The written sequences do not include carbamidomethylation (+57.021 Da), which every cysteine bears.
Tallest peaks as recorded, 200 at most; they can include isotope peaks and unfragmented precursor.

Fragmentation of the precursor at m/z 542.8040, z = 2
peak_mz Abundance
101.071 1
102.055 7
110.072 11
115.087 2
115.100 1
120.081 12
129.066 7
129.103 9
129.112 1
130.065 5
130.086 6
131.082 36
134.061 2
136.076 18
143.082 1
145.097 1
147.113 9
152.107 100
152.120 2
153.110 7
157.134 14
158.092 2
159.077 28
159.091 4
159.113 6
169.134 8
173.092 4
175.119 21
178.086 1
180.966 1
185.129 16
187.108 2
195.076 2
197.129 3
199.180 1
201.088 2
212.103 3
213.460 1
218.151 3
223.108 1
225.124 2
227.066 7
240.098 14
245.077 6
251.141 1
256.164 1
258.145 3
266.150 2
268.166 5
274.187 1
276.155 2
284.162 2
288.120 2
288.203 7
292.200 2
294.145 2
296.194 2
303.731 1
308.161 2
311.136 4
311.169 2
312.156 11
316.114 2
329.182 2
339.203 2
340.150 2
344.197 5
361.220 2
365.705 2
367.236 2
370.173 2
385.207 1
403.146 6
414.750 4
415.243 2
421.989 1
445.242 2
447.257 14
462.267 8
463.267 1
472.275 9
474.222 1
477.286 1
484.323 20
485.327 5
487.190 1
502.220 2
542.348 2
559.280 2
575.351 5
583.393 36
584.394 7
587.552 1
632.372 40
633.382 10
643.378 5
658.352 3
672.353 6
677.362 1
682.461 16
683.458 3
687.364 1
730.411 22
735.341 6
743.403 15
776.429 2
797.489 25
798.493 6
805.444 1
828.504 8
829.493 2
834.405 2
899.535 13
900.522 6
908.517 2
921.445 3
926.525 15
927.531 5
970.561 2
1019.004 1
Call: SAEDVVK[Crotonyl]LR [fairly confident]
Bonds covered: 7 of 8 | Organism: Escherichia coli | Neutral mass: 1083.593 Da | Peptide ends: one end was not made by the enzyme | Order taken from the database: S1-A2
Assignments:
y1: 175.119
y2: 288.203
y3: 484.323
y4: 583.393
y4++: 292.200
y5: 682.461
y6: 797.489
y7: 926.525
b2: 159.077
b3: 288.120
b4: 403.146
y1-NH3: 158.092
y7-H2O: 908.517
a2: 131.082
internal AED: 316.114
immonium E: 102.055
immonium R: 129.112
y3 isotope: 485.327
y4 isotope: 584.394
y5 isotope: 683.458
y6 isotope: 798.493
y7 isotope: 927.531

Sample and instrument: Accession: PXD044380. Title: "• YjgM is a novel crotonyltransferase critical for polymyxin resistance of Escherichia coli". The analysed material came from Escherichia coli. Sample conditions: material: whole-cell protein; genotype: wild type; extract: crotonyl-lysine peptide enrichment. Proteins were digested with trypsin. The measurements used Q Exactive as the mass spectrometer and HCD for fragmentation.